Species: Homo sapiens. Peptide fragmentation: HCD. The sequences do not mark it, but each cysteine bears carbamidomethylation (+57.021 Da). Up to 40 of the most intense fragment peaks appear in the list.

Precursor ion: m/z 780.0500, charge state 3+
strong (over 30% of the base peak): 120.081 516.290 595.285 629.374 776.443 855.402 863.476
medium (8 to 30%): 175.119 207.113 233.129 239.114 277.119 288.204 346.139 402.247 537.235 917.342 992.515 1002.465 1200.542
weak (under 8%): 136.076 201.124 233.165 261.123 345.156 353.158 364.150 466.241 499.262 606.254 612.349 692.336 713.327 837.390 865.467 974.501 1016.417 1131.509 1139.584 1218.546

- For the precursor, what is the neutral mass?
  Computed: 2337.128 Da. Method: (m/z − 1.00728) × 3.

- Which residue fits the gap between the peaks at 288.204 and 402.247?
  Observed difference: 114.043. Matching residue: asparagine (N). Residue mass: 114.043.

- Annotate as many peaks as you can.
  120.081 [imm F], 136.076 [imm Y], 175.119 [y1+], 233.129 [internal PY-CO], 239.114 [internal TH], 261.123 [internal PY], 277.119 [internal FE], 288.204 [y2+], 346.139 [internal FES-H2O], 353.158 [internal THN], 364.150 [internal FES], 402.247 [y3+], 466.241 [internal THNL], 499.262 [y4-NH3+], 516.290 [y4+], 537.235 [internal EPYF], 612.349 [y5-NH3+], 629.374 [y5+], 776.443 [y6+], 855.402 [b14++], 863.476 [y7+], 974.501 [y8-H2O+], 992.515 [y8+], 1139.584 [y9+]

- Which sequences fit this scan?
  STRTHNLEPYFESFINNLR
Estimated probability: 90%

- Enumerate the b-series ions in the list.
  b14.

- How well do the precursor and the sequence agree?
  m/z calculated: 780.0573. Resulting error: -9.4 ppm.

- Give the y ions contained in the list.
  y1, y2, y3, y4, y5, y6, y7, y8 and y9.